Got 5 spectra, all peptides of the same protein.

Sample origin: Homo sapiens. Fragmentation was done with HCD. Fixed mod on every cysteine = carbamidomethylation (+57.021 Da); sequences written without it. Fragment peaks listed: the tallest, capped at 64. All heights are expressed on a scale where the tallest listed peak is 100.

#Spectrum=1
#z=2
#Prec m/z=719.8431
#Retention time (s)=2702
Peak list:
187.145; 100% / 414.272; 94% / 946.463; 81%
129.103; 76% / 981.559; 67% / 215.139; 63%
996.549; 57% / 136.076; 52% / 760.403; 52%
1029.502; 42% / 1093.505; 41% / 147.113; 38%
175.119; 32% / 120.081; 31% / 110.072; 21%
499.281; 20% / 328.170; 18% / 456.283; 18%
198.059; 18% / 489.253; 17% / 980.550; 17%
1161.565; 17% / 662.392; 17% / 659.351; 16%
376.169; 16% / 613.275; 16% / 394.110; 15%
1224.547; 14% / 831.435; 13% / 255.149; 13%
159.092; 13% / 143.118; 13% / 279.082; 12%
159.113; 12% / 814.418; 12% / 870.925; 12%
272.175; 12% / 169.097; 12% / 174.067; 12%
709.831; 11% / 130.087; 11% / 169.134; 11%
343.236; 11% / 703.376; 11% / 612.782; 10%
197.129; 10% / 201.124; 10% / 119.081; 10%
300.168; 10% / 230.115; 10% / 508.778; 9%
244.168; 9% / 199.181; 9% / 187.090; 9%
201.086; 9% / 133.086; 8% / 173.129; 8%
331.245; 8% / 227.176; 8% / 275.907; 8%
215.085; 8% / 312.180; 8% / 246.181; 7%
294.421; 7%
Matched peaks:
147.113 → y1 +K
246.181 → y2 +V
414.272 → y4 +PA
659.351 → y6 +NM
760.403 → y7 +T
831.435 → y8 +A
946.463 → y9 +D
1093.505 → y10 +M(+15.99)
1224.547 → y11 +M
612.782 → y11^2+
215.139 → b2 +TL
129.103 → y1-H2O
130.087 → y1-NH3
814.418 → y8-NH3
1029.502 → y10-CH4SO
197.129 → b2-H2O
328.170 → b3-H2O
187.145 → a2
169.097 → PA internal
279.082 → MM(+15.99) internal
394.110 → MM(+15.99)D internal
Sequence: TLMM(+15.99)DATNMPAVK
P(correct): 0.99

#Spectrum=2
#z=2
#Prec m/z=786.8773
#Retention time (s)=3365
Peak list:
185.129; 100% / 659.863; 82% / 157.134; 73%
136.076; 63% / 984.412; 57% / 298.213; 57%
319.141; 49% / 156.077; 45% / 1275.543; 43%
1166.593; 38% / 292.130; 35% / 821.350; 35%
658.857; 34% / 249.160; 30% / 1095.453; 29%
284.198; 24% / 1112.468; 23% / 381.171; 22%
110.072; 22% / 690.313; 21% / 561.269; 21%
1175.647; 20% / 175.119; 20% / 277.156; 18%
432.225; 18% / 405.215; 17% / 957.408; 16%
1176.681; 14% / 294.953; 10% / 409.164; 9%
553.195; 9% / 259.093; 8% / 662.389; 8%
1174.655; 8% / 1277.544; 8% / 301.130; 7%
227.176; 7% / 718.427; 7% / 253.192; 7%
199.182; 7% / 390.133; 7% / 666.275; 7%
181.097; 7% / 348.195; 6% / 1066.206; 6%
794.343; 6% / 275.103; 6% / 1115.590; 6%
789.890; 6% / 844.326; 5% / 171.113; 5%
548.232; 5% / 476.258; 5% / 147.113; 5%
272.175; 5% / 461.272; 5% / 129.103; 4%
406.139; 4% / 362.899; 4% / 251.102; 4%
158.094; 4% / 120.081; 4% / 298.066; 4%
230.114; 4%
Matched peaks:
156.077 → y1 +H
319.141 → y2 +Y
432.225 → y3 +I
561.269 → y4 +E
690.313 → y5 +E
821.350 → y6 +M
984.412 → y7 +Y
1112.468 → y8 +Q
1275.543 → y9 +Y
185.129 → b2 +AI
298.213 → b3 +I
461.272 → b4 +Y
301.130 → y2-H2O
1095.453 → y8-NH3
548.232 → y8-NH3^2+
157.134 → a2
199.182 → II-CO internal
227.176 → II internal
249.160 → IY-CO internal
259.093 → EE internal
277.156 → IY internal
292.130 → YQ internal
390.133 → MEE internal
405.215 → IYQ internal
553.195 → YMEE internal
110.072 → imm(H)
136.076 → imm(Y)
Sequence: AIIYQYMEEIYH
P(correct): 0.99

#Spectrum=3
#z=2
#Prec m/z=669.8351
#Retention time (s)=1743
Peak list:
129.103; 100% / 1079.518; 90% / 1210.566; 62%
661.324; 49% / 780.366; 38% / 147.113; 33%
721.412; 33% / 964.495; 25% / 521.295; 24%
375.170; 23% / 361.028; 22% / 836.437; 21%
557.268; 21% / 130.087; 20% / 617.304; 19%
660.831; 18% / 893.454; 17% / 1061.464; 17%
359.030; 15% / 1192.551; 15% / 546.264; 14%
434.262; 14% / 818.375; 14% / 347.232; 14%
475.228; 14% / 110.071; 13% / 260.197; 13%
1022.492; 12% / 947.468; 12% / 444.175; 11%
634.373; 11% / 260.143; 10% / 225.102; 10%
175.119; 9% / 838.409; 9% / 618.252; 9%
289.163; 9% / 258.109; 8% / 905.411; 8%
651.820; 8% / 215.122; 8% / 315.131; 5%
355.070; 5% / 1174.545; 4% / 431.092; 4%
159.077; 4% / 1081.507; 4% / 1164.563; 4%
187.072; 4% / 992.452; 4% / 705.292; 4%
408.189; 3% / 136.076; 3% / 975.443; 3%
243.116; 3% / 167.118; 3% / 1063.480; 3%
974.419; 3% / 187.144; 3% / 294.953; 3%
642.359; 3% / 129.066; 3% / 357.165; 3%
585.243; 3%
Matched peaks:
147.113 → y1 +K
260.197 → y2 +L
347.232 → y3 +S
434.262 → y4 +S
521.295 → y5 +S
634.373 → y6 +L
721.412 → y7 +S
836.437 → y8 +D
964.495 → y9 +Q
1079.518 → y10 +D
1210.566 → y11 +M
260.143 → b2 +KM
375.170 → b3 +D
618.252 → b5 +QD
705.292 → b6 +S
818.375 → b7 +L
905.411 → b8 +S
992.452 → b9 +S
1192.551 → b11 +SL
129.103 → y1-H2O
130.087 → y1-NH3
947.468 → y9-NH3
243.116 → b2-NH3
357.165 → b3-H2O
974.419 → b9-H2O
1061.464 → b10-H2O
1174.545 → b11-H2O
1164.563 → a11
660.831 → precursor-H2O^2+
661.324 → precursor-NH3^2+
Sequence: KMDQDSLSSSLK
P(correct): 0.99

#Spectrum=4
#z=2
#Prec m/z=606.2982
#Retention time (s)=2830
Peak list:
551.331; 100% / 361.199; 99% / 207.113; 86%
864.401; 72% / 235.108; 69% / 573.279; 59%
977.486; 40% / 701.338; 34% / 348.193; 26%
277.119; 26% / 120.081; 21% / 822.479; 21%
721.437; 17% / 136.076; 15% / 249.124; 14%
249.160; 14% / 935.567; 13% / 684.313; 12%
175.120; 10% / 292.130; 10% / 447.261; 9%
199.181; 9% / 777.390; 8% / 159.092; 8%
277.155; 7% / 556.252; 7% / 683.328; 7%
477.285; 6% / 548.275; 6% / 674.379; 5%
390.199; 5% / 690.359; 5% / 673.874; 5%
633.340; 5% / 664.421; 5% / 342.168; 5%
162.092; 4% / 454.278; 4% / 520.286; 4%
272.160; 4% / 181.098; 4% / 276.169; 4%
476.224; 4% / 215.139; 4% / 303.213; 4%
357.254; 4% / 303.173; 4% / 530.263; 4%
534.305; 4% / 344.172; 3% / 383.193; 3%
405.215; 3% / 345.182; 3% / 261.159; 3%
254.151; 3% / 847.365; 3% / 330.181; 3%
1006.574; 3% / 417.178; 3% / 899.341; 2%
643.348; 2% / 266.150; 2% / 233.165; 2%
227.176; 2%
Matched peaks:
175.120 → y1 +R
361.199 → y2 +W
476.224 → y3 +D
573.279 → y4 +P
701.338 → y5 +Q
864.401 → y6 +Y
977.486 → y7 +L
235.108 → b2 +SF
348.193 → b3 +L
344.172 → y2-NH3
556.252 → y4-NH3
683.328 → y5-H2O
684.313 → y5-NH3
342.168 → y5-H2O^2+
330.181 → b3-H2O
207.113 → a2
233.165 → FL-CO internal
249.160 → LY-CO internal
261.159 → FL internal
277.155 → LY internal
292.130 → YQ internal
405.215 → LYQ internal
120.081 → imm(F)
136.076 → imm(Y)
159.092 → imm(W)
Sequence: SFLYQPDWR
P(correct): 0.99

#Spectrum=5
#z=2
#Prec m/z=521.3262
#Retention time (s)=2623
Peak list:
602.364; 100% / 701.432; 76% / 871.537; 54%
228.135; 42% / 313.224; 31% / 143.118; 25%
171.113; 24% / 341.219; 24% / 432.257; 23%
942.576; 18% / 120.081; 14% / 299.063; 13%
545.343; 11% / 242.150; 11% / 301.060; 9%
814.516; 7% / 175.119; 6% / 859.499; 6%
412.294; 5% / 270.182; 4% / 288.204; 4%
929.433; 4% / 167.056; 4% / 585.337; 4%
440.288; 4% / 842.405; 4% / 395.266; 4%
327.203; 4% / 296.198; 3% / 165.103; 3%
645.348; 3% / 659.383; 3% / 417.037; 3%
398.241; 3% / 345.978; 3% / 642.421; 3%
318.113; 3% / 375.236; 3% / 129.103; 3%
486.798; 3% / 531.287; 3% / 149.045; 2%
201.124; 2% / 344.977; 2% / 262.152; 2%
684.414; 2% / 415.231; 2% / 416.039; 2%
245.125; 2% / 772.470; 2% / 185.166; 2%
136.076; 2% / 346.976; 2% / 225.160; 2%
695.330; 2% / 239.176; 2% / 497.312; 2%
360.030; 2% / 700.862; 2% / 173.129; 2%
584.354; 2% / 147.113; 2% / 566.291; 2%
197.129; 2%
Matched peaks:
175.119 → y1 +R
262.152 → y2 +S
375.236 → y3 +L
432.257 → y4 +G
545.343 → y5 +I
602.364 → y6 +G
701.432 → y7 +V
814.516 → y8 +L
871.537 → y9 +G
942.576 → y10 +A
171.113 → b2 +VA
228.135 → b3 +G
341.219 → b4 +L
440.288 → b5 +V
497.312 → b6 +G
245.125 → y2-NH3
415.231 → y4-NH3
584.354 → y6-H2O
585.337 → y6-NH3
143.118 → a2
313.224 → a4
412.294 → a5
173.129 → LS-CO internal
201.124 → LS internal
242.150 → AGL internal
270.182 → GLV internal
327.203 → GLVG internal
Sequence: VAGLVGIGLSR
P(correct): 0.99

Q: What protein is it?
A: Squalene synthase (FDFT1, P37268).

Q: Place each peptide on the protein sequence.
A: KMDQDSLSSSLK (30-41), SFLYQPDWR (102-110), VAGLVGIGLSR (175-185), TLMMDATNMPAVK (323-335), AIIYQYMEEIYH (336-347).

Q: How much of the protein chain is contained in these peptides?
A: 57 of the 417 residues, or 14%.